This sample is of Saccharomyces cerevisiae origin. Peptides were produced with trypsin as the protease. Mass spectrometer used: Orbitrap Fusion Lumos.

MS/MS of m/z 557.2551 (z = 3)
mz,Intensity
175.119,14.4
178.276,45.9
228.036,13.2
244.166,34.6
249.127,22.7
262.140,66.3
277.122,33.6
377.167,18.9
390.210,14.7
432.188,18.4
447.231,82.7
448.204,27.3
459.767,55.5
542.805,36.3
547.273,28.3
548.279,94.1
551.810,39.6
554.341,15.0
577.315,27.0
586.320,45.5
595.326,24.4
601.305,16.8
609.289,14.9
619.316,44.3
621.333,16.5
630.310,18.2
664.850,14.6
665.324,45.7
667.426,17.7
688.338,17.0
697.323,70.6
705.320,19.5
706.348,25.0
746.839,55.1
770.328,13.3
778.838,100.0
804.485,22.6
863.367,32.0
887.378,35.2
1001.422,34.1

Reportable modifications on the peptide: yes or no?
Yes. The peptide carries the following: dioxidation on M2 and oxidation on M9.

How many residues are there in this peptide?
14 residues long.

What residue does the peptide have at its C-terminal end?
Residue: lysine (K).

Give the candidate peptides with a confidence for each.
IM[+31.9898]SDRNNLM[+15.9949]VADDK
Estimated probability: 0.90

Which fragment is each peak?
249.127,a2
262.140,y2
277.122,b2
377.167,y3
432.188,b7²⁺
448.204,y4
547.273,y5
630.310,y6-CH4SO
665.324,y12-CH4SO²⁺
697.323,y12²⁺
746.839,y13-CH4SO²⁺
770.328,y13-NH3²⁺
778.838,y13²⁺
863.367,b7

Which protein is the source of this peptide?
DNA replication licensing factor MCM3 (MCM3, P24279), residues 954 to 967.

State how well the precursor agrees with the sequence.
That is an error of -0.7 ppm, since the calculated m/z is 557.2555.

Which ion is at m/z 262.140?
It is y2 at m/z 262.140: the last 2 residues (DK), charge 1+.